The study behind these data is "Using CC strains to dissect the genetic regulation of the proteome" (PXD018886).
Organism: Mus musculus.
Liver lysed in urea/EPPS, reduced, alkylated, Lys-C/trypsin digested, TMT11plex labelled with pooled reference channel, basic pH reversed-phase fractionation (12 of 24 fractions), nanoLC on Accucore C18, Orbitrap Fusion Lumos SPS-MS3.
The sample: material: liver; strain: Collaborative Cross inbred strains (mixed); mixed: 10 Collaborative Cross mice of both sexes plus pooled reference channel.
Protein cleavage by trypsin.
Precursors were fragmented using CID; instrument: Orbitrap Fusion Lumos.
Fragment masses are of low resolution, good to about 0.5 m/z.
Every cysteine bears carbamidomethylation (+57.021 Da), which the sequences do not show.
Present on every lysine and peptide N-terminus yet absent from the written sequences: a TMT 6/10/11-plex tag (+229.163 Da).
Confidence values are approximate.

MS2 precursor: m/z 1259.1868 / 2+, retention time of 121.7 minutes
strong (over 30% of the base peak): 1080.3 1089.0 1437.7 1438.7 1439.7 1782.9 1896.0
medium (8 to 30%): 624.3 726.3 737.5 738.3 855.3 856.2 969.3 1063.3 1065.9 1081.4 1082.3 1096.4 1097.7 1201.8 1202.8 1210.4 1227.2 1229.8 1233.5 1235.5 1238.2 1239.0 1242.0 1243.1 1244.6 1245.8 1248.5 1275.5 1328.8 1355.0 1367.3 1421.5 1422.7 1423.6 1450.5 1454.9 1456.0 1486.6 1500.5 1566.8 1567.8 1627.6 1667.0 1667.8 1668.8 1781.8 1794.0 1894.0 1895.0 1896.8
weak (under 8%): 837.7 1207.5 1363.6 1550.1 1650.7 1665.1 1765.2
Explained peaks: y_6 726.3, y_7 +E 855.3, y_9 +QL 1096.4, y_12 +PML 1437.7, y_14 +TQ 1667.0, y_16 +LN 1894.0, b_4 624.3, b_5 +L 737.5, b_12 1550.1, y_7 isotope 856.2, y_14 isotope 1667.8
Match: IPALLNTQPMLQLEYTATDR
Confidence in the match: 0.90
Modified residues: only the fixed ones
Precursor error: +3.1 ppm
Bond coverage: 8 of 19
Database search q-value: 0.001